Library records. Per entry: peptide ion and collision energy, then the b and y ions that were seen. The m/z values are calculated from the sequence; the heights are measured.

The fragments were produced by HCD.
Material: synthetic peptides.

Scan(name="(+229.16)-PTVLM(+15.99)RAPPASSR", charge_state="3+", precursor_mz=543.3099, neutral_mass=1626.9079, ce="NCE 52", data=[(175.119,98,"y1"),(259.140,12,"y5^2"),(262.151,20,"y2"),(307.666,16,"y6^2"),(327.223,3,"b1"),(349.183,10,"y3"),(420.220,14,"y4"),(421.236,9,"y8^2"),(428.271,93,"b2"),(472.283,4,"b6^2"),(517.273,62,"y5"),(527.339,100,"b3"),(614.326,77,"y6"),(640.423,39,"b4"),(685.363,29,"y7")])

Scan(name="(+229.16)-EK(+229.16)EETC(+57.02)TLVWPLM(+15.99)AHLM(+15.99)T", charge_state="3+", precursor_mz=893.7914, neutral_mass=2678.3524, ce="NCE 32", data=[(267.101,3,"y2"),(358.739,1,"b2^2"),(359.213,3,"b1"),(380.185,4,"y3"),(423.260,4,"b3^2"),(473.230,3,"y8^2"),(487.782,8,"b4^2"),(517.244,9,"y4"),(538.305,6,"b5^2"),(566.270,5,"y9^2"),(588.281,4,"y5"),(618.321,10,"b6^2"),(668.845,41,"b7^2"),(725.387,81,"b8^2"),(735.316,3,"y6"),(774.921,100,"b9^2"),(867.960,37,"b10^2"),(916.487,3,"b11^2"),(945.453,14,"y8"),(973.029,4,"b12^2"),(1082.065,4,"b14^2"),(1131.533,6,"y9"),(1449.766,3,"b8"),(1548.834,4,"b9")])

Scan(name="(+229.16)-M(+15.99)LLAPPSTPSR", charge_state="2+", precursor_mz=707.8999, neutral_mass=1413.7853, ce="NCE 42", data=[(175.119,73,"y1"),(262.151,4,"y2"),(322.672,1,"y6^2"),(359.204,62,"y3"),(371.198,3,"y7^2"),(377.206,49,"b1"),(460.251,15,"y4"),(490.290,27,"b2"),(547.283,7,"y5"),(603.374,29,"b3"),(644.336,24,"y6"),(674.411,29,"b4"),(741.389,100,"y7"),(812.426,44,"y8"),(925.510,28,"y9"),(1038.594,25,"y10"),(1153.649,2,"b9")])

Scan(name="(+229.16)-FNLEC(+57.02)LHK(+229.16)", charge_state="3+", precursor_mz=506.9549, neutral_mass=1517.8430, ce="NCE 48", data=[(257.171,26,"y2^2"),(376.276,81,"y1"),(377.239,36,"b1"),(491.282,100,"b2"),(513.335,34,"y2"),(604.366,30,"b3"),(626.419,4,"y3"),(733.408,23,"b4"),(786.449,1,"y4"),(893.439,4,"b5")])

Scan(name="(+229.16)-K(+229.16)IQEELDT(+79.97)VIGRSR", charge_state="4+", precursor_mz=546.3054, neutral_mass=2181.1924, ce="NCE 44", data=[(175.119,58,"y1"),(209.630,4,"y3^2"),(238.140,12,"y4^2"),(262.151,25,"y2"),(294.218,27,"b1^2"),(294.682,13,"y5^2"),(344.217,21,"y6^2"),(350.760,23,"b2^2"),(414.789,34,"b3^2"),(418.252,5,"y3"),(475.274,22,"y4"),(479.310,50,"b4^2"),(543.832,100,"b5^2"),(587.428,8,"b1"),(588.358,20,"y5"),(600.374,28,"b6^2"),(657.887,68,"b7^2"),(687.426,5,"y6")])